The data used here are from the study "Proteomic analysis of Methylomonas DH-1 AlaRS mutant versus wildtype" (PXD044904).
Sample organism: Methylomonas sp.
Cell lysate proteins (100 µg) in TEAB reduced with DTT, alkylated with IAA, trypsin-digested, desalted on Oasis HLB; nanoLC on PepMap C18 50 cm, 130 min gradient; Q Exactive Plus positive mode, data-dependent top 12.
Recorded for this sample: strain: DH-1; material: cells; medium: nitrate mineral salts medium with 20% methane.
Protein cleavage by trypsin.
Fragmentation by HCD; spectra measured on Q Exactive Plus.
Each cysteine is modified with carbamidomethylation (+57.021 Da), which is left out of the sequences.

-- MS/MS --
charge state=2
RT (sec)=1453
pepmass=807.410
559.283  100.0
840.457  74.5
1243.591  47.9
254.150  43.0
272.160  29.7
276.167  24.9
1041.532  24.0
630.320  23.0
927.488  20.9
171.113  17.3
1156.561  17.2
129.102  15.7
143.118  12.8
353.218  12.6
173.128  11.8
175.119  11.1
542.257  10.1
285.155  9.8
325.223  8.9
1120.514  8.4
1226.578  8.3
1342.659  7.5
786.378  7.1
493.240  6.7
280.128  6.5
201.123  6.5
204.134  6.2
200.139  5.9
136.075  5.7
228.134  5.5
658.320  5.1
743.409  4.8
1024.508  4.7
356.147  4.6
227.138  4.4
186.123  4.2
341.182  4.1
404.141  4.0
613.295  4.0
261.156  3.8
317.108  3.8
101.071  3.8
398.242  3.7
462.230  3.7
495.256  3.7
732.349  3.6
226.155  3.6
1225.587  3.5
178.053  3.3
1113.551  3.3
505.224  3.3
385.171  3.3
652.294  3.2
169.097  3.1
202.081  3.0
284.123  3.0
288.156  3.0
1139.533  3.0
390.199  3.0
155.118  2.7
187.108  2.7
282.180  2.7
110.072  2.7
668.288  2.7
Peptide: GLTVSDNSPLAPGETR
Assignment confidence: 99%
Alternatives: none in contention
Monoisotopic mass: 1612.8057 Da; Matched intensity: 77%; Cleavages seen: 13 of 15; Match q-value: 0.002; Termini: one end was not made by the enzyme; Residues the ladder does not order: G1-L2, G13-E14
Ions assigned:
- a2, 143.118
- internal AP, 169.097
- b2, 171.113
- internal TV-CO, 173.128
- y1, 175.119
- internal VS, 187.108
- internal TV, 201.123
- internal NS, 202.081
- b3-H2O, 254.150
- b3, 272.160
- y2, 276.167
- internal PLA, 282.180
- internal PGE, 284.123
- internal TVS, 288.156
- internal SDN, 317.108
- b4-H2O, 353.218
- internal PGET, 385.171
- internal SDNS, 404.141
- y4, 462.230
- y5-NH3, 542.257
- y5, 559.283
- y6-NH3, 613.295
- y6, 630.320
- y7, 743.409
- y8, 840.457
- y9, 927.488
- y10-NH3, 1024.508
- y10, 1041.532
- y11-NH3, 1139.533
- y11, 1156.561
- y12-H2O, 1225.587
- y12, 1243.591
- y13, 1342.659